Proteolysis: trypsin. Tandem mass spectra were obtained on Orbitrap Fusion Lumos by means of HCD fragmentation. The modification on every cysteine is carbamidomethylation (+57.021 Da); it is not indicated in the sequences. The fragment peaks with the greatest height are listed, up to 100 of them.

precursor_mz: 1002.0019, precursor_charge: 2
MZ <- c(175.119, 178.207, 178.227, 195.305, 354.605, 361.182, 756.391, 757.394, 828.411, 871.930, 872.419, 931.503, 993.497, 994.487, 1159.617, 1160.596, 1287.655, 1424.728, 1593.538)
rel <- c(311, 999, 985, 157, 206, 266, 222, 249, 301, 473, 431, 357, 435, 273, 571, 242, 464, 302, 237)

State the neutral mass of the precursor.
Mass (neutral) 2001.989 Da, computed as (m/z − 1.00728) × 2.

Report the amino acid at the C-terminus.
Arginine, i.e. R.

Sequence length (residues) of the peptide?
Residue count: 17.

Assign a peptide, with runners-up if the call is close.
IFSGSSHQDLSQK(+114.04)IADR (high, 99%)

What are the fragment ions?
175.119 = y1, 361.182 = y3, 931.503 = y7, 1159.617 = y9, 1287.655 = y10, 1424.728 = y11, 756.391 = y12(2+), 828.411 = y14(2+), 871.930 = y15(2+), 993.497 = p-NH3(2+)